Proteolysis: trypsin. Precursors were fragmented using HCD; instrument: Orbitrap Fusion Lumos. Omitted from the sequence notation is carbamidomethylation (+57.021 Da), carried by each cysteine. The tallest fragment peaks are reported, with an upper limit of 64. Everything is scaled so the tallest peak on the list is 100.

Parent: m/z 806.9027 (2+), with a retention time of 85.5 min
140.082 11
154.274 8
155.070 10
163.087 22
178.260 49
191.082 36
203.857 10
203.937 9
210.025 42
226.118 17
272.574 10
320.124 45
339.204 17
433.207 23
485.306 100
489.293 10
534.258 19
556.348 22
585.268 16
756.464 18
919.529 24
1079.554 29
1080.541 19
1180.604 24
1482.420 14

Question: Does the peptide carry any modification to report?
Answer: Yes; carbamylation on the N-terminus.

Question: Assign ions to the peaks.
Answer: 163.087 -> a1; 191.082 -> b1; 226.118 -> PQ internal; 320.124 -> b2; 339.204 -> PQI internal; 433.207 -> b3; 485.306 -> y4; 534.258 -> b4; 556.348 -> y5; 756.464 -> y7; 919.529 -> y8; 1079.554 -> y9; 1180.604 -> y10

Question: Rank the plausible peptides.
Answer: [Carbamyl]-FELTCYSLAPQIK
Conf.: very likely
Not ruled out: n/a

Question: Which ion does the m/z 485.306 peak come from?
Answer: What appears at m/z 485.306 is y4, namely the last 4 residues (PQIK), charge 1+.

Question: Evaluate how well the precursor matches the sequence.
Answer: From the calculated m/z, 806.9056, an error of -3.6 ppm follows.

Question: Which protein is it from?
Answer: Argininosuccinate synthase (Ass1, P16460), residues 128 to 140.